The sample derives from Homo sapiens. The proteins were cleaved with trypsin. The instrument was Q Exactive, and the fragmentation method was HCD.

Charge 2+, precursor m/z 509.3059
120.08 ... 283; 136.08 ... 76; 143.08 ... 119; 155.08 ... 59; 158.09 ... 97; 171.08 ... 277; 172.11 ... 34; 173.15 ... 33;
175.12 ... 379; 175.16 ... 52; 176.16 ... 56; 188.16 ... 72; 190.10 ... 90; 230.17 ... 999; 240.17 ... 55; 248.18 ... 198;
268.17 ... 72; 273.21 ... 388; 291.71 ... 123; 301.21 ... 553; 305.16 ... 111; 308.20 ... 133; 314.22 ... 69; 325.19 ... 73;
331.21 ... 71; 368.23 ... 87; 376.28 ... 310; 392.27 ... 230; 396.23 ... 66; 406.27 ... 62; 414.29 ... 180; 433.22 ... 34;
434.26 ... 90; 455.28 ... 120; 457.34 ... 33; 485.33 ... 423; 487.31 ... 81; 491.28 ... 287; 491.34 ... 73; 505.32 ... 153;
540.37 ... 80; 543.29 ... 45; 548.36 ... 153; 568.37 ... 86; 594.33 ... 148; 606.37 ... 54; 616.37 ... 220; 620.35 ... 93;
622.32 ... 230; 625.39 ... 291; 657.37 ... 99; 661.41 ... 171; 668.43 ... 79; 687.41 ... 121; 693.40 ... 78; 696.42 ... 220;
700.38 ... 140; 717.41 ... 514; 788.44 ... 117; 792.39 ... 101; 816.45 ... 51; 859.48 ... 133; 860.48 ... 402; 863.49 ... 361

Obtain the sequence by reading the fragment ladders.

The precursor at m/z 509.3059, charge 2+, has a neutral mass of 1016.597 Da.

y ladder as read from the C-terminus, with water plus a proton (19.018) as the base:
y1 175.12: +156.10 = R
y(n) 620.35: +445.23 = a gap, not read here
y(n) 717.41: +97.06 = P
MH+ exceeds the last y ion by 300.19, corresponding to A with the terminal +229.16

b series read N-terminus first; origin at a proton (1.007):
b1 301.21: +300.20 = A with the terminal +229.16
b3 455.28: +154.07 = maybe G + P; order not shown
b4 568.37: +113.09 = L/I
b5 625.39: +57.02 = G
b6 696.42: +71.03 = A
Delta (MH+ - H2O - last b): 303.17 = maybe F + R; order not shown

From b 455.28, y 620.35 and the neutral mass: 57.02 = G
From b 696.42, y 175.12 and the neutral mass: 147.07 = F

With a calculated mass of 1016.597 Da, [TMT6plex]-APGLGAFR is the matched peptide. Telling L from I takes more than these masses.

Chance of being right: 99%
Fragment matches: 120.08 imm F; 158.09 y1-NH3; 175.12 y1; 230.17 intact tag; 268.17 internal-PGL; 273.21 a1; 301.21 b1; 305.16 y2-NH3; 325.19 internal-PGLG; 396.23 internal-PGLGA; 433.22 y4-NH3; 455.28 b3; 540.37 a4; 543.29 internal-PGLGAF; 568.37 b4; 620.35 y6; 625.39 b5; 668.43 a6; 696.42 b6; 700.38 y7-NH3; 717.41 y7